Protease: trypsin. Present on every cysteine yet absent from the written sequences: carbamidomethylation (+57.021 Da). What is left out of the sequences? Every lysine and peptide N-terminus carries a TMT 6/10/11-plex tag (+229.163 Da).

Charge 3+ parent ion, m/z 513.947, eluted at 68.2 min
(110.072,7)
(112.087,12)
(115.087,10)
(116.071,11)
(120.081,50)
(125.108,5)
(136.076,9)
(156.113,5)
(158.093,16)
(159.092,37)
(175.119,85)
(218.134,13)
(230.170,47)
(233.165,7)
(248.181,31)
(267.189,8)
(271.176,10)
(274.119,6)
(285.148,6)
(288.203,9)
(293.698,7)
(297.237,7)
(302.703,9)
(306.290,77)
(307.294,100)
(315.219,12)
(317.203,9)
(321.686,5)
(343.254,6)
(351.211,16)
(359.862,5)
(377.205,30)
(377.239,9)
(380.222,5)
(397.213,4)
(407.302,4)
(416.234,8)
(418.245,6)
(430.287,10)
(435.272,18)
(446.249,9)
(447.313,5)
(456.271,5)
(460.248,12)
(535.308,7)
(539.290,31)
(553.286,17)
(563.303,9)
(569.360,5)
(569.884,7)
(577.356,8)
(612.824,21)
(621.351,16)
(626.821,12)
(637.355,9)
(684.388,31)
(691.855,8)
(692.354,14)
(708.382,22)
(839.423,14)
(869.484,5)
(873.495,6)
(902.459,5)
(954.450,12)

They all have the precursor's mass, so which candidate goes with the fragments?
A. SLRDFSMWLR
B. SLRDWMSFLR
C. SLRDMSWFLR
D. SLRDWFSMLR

Choose C, SLRDMSWFLR.

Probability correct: 99%
Fragment annotation: {"imm. R-NH3": 112.087, "imm. F": 120.081, "y1-NH3": 158.093, "imm. W": 159.092, "y1": 175.119, "intact tag": 230.170, "y2-NH3": 271.176, "internal-SW": 274.119, "y2": 288.203, "b3^2+": 293.698, "b1": 317.203, "b4^2+": 351.211, "y3-NH3": 418.245, "b2": 430.287, "y3": 435.272, "b6^2+": 460.248, "b7^2+": 553.286, "b3-NH3": 569.360, "y4": 621.351, "b8^2+": 626.821, "b4-NH3": 684.388, "y5": 708.382, "y6": 839.423, "b6-NH3": 902.459, "y7": 954.450}